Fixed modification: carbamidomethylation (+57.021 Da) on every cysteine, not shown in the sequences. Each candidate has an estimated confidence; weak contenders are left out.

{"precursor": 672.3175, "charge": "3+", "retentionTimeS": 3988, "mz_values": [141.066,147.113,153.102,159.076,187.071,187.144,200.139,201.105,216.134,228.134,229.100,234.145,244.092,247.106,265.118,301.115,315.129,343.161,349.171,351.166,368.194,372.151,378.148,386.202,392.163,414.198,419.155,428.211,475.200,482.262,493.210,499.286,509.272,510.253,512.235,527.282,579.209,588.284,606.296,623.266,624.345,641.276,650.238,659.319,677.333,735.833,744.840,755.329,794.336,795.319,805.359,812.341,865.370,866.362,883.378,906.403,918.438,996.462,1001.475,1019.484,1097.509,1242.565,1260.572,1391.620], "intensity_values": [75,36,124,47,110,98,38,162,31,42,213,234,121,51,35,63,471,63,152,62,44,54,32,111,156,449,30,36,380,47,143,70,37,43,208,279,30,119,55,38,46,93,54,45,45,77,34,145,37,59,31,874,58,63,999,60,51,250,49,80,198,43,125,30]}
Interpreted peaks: 147.11 -> y1, 159.08 -> a2, 187.07 -> b2, 200.14 -> int(QV-CO), 201.11 -> int(PM-CO), 216.13 -> y2-H2O, 228.13 -> int(QV), 229.10 -> int(PM), 234.15 -> y2, 244.09 -> int(DQ), 247.11 -> int(YT-H2O), 265.12 -> int(YT), 301.12 -> int(GNE), 315.13 -> b3, 343.16 -> int(DQV), 349.17 -> y3, 372.15 -> int(AGNE), 386.20 -> a4, 392.16 -> int(PMY), 414.20 -> b4, 493.21 -> int(PMYT), 499.29 -> a5, 509.27 -> b5-H2O, 510.25 -> b5-NH3, 512.24 -> y4, 527.28 -> b5, 606.30 -> int(PMYTI), 623.27 -> y5-H2O, 641.28 -> y5, 677.33 -> int(PMYTIA), 735.83 -> y13-H2O 2+, 744.84 -> y13 2+, 794.34 -> y7-H2O, 795.32 -> y7-NH3, 812.34 -> y7, 865.37 -> y8-H2O, 883.38 -> y8, 918.44 -> b8, 996.46 -> y9, 1001.48 -> b9-H2O, 1019.48 -> b9, 1097.51 -> y10, 1242.57 -> y11-H2O, 1260.57 -> y11, 1391.62 -> y12
Peptide matches: {"ADQVIPMYTIAGNEYDSK": 0.99}
Error: -2.3 ppm
Bonds covered: 15 of 17
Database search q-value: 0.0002
Source protein: Outer membrane protein (PBR_0330, D8DXY1)
Taxon: Segatella baroniae
Precursor neutral mass: 2013.931 Da
Residues whose order the peaks leave open: A1-D2, G12-N13

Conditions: Sample origin: Segatella baroniae B14. Recorded for this sample: strain: B14; material: cells; medium: M2-B. The enzyme used for digestion was trypsin. The measurements used Q Exactive HF as the mass spectrometer and HCD for fragmentation.